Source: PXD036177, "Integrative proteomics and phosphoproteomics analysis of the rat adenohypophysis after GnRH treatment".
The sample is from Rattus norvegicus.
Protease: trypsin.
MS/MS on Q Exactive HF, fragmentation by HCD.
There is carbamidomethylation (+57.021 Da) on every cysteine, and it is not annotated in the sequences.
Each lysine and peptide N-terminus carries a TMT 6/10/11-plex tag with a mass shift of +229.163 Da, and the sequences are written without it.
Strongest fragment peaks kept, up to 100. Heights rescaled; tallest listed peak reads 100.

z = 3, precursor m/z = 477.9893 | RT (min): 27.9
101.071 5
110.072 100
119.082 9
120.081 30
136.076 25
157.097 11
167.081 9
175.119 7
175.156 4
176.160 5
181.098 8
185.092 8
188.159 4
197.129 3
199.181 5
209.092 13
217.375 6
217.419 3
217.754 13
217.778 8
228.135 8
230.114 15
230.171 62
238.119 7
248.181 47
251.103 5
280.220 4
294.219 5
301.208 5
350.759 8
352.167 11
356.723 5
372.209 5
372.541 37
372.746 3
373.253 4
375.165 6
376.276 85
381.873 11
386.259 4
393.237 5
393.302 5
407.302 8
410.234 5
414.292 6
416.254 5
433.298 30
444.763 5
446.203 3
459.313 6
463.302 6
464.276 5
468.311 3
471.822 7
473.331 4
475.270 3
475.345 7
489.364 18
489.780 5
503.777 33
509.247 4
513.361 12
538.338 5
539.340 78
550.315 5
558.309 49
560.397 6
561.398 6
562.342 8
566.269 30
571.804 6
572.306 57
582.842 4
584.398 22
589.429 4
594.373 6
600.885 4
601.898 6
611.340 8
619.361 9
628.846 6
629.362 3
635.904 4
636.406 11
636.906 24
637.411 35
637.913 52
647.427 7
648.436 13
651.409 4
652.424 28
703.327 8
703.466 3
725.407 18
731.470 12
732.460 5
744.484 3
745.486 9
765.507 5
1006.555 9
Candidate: KLLEGGK, probability 90%
Modified residues: only the fixed ones; Monoisotopic mass: 1430.9429 Da; Precursor mass error: +2.2 ppm; Intensity explained: 16%; Backbone bonds with an ion: 6 of 6; Measured neutral mass: 1430.946 Da; Order not shown by the fragments: none
Peak assignments: 376.28 -> y1 | 433.30 -> y2 | 619.36 -> y4 | 294.22 -> b1++ | 350.76 -> b2++ | 407.30 -> b3++ | 471.82 -> b4++ | 230.17 -> intact tag
Another precursor seems to contribute: AIVAFHGGNYR (3+, m/z 478.60): 175.12 -> y1 | 414.29 -> b2 | 509.25 -> y4 | 513.36 -> b3 | 566.27 -> y5 | 584.40 -> b4 | 703.33 -> y6 | 731.47 -> b5